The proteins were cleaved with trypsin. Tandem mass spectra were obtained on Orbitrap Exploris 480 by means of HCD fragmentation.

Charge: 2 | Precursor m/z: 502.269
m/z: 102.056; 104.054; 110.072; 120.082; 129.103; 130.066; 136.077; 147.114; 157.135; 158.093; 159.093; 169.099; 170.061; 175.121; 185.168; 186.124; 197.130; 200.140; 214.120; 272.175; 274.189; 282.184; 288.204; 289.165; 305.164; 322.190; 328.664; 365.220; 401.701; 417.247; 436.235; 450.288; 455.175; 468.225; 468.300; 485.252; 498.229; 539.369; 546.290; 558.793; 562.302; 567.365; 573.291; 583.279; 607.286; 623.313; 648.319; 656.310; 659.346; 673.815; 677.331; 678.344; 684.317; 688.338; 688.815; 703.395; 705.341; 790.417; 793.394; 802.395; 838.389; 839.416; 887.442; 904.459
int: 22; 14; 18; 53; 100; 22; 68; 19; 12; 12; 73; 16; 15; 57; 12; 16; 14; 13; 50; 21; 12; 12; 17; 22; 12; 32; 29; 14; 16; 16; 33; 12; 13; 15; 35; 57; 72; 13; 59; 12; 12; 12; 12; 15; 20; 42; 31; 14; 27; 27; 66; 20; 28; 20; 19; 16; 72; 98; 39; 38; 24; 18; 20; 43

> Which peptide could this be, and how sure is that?
VNLMEELR 0.99

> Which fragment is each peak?
102.056 [Imm-E], 104.054 [Imm-M], 158.093 [y1-NH3+], 175.121 [y1+], 186.124 [a2+], 214.120 [b2+], 288.204 [y2+], 417.247 [y3+], 546.290 [y4+], 677.331 [y5+], 790.417 [y6+], 904.459 [y7+]
Likely interfering peptide: EETRWPGYYFR/3 at m/z 501.91, with 322.190 [y2+], 485.252 [y3+], 648.319 [y4+], 705.341 [y5+], 802.395 [y6+]